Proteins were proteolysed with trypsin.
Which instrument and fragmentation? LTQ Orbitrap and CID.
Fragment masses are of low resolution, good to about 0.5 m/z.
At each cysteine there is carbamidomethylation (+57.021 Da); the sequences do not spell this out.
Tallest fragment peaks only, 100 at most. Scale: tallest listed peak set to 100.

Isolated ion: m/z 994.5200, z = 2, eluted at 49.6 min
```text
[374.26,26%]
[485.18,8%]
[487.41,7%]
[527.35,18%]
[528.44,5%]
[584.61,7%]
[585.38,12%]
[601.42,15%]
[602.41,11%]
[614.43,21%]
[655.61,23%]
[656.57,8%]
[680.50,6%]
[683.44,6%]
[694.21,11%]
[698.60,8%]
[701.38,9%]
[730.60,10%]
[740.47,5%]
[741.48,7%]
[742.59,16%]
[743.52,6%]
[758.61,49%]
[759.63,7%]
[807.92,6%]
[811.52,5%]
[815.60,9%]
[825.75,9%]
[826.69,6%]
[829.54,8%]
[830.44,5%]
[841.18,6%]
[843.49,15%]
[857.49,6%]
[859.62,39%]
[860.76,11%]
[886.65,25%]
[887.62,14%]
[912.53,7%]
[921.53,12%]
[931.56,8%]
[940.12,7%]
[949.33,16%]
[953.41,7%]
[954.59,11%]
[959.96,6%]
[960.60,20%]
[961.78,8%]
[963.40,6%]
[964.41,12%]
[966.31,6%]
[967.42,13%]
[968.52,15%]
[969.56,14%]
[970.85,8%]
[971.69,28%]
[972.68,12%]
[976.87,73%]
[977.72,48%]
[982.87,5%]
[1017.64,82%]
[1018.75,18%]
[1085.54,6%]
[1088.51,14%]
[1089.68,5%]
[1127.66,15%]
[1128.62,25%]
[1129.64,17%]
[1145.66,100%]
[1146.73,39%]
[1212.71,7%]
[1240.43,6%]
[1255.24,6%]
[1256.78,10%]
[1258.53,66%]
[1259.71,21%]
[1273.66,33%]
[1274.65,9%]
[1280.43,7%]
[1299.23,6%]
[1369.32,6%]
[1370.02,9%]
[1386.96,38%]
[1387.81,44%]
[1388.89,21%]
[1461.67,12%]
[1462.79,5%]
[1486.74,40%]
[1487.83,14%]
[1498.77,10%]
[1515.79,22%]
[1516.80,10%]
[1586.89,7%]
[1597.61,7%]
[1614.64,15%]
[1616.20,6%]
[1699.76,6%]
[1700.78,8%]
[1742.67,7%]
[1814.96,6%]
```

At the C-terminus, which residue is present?
Arginine, R.

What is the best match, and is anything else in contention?
1. KCNVVELQGTTGSSPAIAR - 99%

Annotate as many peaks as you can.
y5 (527.35) | y6 (614.43) | y7 (701.38) | y8 (758.61) | y9 (859.62) | y10 (960.60) | y11 (1017.64) | y12 (1145.66) | y14 (1387.81) | y15 (1486.74) | b5 (601.42) | b7 (843.49) | b8 (971.69) | b14 (1461.67) | y7-H2O (683.44) | y8-H2O (740.47) | y8-NH3 (741.48) | y12-H2O (1127.66) | y12-NH3 (1128.62) | y18-H2O++ (921.53) | b4-NH3 (485.18) | b8-NH3 (954.59) | b11-H2O (1212.71) | a7 or b16++ (815.60) | y5 M+1 (528.44) | y8 M+1 (759.63) | y9 M+1 (860.76) | y10 M+1 (961.78) | b8 M+1 (972.68) | y11 M+1 (1018.75) | y12 M+1 (1146.73) | y14 M+1 (1388.89) | b14 M+1 (1462.79) | y15 M+1 (1487.83)